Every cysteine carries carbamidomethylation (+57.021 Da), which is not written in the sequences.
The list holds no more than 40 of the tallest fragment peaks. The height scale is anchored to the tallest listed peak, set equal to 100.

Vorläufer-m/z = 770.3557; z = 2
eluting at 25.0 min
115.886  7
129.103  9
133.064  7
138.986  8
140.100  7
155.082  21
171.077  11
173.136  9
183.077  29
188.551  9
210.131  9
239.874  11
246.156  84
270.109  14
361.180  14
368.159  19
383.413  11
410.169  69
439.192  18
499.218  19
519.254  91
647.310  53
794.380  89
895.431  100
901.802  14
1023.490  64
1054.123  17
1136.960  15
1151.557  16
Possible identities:
  (ac)-SASTGAQTFQSADAR	99%
Error: +0.5 ppm; Intensity explained: 68%; Species: Homo sapiens; Precursor neutral mass: 1538.697 Da; Stretches of unproven order: S1-T4, G5-A6, S11-A12, A14-R15
Matched peaks:
115.886  7 <?>
129.103  9 <?>
133.064  7 <?>
138.986  8 <?>
140.100  7 <?>
155.082  21 <?>
171.077  11 <?>
173.136  9 <?>
183.077  29 <b2-H2O>
188.551  9 <?>
210.131  9 <?>
239.874  11 <?>
246.156  84 <y2>
270.109  14 <b3-H2O>
361.180  14 <y3>
368.159  19 <?>
383.413  11 <?>
410.169  69 <?>
439.192  18 <?>
499.218  19 <b6-H2O>
519.254  91 <y5>
647.310  53 <y6>
794.380  89 <y7>
895.431  100 <y8>
901.802  14 <?>
1023.490  64 <y9>
1054.123  17 <?>
1136.960  15 <?>
1151.557  16 <y11>

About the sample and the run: Material from Homo sapiens was analysed. The digest was prepared with trypsin. Tandem mass spectra were obtained by HCD.